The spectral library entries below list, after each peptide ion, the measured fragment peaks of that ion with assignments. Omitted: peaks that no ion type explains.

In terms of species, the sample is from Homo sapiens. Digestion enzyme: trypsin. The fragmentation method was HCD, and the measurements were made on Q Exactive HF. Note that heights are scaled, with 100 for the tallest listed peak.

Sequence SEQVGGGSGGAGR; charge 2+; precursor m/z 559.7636
mz 101.071 intensity 33 "Imm-Q"
mz 112.087 intensity 4 "Imm-R-NH3"
mz 175.119 intensity 14 "y1+"
mz 189.088 intensity 18 "a2+"
mz 217.082 intensity 21 "b2+"
mz 327.130 intensity 5 "b3-H2O+"
mz 345.141 intensity 34 "b3+"
mz 360.200 intensity 3 "y4+"
mz 417.223 intensity 8 "y5+"
mz 442.721 intensity 10 "y11-H2O++"
mz 504.255 intensity 8 "y6+"
mz 618.295 intensity 20 "y8+"
mz 675.317 intensity 100 "y9+"
mz 774.385 intensity 36 "y10+"
mz 885.426 intensity 6 "y11-NH3+"
mz 902.450 intensity 9 "y11+"
Est. probability: 0.99

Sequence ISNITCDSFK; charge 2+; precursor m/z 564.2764
mz 120.081 intensity 100 "Imm-F"
mz 129.103 intensity 87 "y1-H2O+"
mz 130.087 intensity 45 "y1-NH3+"
mz 147.113 intensity 76 "y1+"
mz 173.129 intensity 49 "a2+"
mz 201.123 intensity 54 "b2+"
mz 315.167 intensity 18 "b3+"
mz 599.251 intensity 15 "y5+"
mz 700.299 intensity 58 "y6+"
mz 813.386 intensity 15 "y7+"
mz 927.425 intensity 24 "y8+"
mz 1014.459 intensity 42 "y9+"
Est. probability: 0.99